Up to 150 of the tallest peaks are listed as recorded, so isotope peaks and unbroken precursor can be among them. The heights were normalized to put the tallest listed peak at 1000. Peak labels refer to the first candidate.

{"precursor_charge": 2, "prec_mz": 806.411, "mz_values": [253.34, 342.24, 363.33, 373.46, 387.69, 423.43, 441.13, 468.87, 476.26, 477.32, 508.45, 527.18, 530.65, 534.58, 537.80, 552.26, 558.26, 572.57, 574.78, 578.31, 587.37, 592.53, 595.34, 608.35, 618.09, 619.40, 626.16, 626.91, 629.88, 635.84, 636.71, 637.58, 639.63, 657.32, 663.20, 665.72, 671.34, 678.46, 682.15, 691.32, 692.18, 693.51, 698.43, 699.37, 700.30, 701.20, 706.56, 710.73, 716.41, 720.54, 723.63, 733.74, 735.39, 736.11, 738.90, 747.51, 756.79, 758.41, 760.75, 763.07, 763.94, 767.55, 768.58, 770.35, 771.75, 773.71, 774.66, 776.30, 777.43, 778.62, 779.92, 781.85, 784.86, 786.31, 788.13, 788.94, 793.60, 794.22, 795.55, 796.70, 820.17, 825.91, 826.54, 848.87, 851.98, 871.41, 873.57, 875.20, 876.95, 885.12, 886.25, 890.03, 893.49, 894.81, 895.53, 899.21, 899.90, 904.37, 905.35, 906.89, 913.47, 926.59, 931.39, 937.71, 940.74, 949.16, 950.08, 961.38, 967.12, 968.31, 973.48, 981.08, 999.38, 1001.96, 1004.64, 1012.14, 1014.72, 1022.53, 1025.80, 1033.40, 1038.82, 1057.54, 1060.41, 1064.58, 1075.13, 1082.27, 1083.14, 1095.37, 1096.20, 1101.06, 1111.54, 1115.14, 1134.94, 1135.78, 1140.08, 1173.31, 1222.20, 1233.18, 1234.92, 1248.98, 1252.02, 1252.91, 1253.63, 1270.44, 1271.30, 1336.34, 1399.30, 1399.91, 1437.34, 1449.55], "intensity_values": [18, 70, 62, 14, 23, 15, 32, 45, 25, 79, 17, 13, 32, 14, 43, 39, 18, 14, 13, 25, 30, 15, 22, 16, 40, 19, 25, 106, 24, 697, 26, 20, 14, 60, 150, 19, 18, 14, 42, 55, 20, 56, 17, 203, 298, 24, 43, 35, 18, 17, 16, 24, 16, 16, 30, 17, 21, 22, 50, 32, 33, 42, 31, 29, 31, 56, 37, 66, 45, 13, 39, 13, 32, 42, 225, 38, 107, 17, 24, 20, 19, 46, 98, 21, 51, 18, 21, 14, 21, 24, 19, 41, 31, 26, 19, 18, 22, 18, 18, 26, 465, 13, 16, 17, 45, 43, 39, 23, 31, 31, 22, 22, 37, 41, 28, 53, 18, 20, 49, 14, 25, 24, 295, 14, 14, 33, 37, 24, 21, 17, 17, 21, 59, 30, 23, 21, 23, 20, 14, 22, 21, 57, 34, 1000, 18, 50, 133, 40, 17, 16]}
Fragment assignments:
  477.32 y4
  663.20 y5
  826.54 y6
  913.47 y7
  1060.41 y8
  1270.44 y10
  635.84 y10^2
  1399.30 y11
  700.30 y11^2
  342.24 b3
  552.26 b5
  699.37 b6
  786.31 b7
  626.91 y10-H2O^2
  1271.30 y10 M+1
Candidate peptides:
- VLEPLFSYWNSTR (0.99)
Theoretical neutral mass: 1610.8093 Da
Intensity explained: 48%
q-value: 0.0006
Protein: assimilatory sulfite reductase (ferredoxin) (Os05g0503300, Q60EH9)
Neutral mass: 1610.807 Da
Stretches of unproven order: V1-L2, P4-L5, N10-R13

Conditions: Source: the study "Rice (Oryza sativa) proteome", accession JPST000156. Derived from Oryza sativa. Tryptic digests of cultured rice cell proteins, optionally fractionated by SCX or IEF; nanoLC-MS/MS on an LTQ Orbitrap hybrid ion trap-orbitrap. The sample: material: undifferentiated cultured cells; extract: tryptic digest; fraction: IEF fraction 4. The peptides result from digestion with trypsin. Run on LTQ Orbitrap. Expect fragment mass errors of up to 0.5 m/z.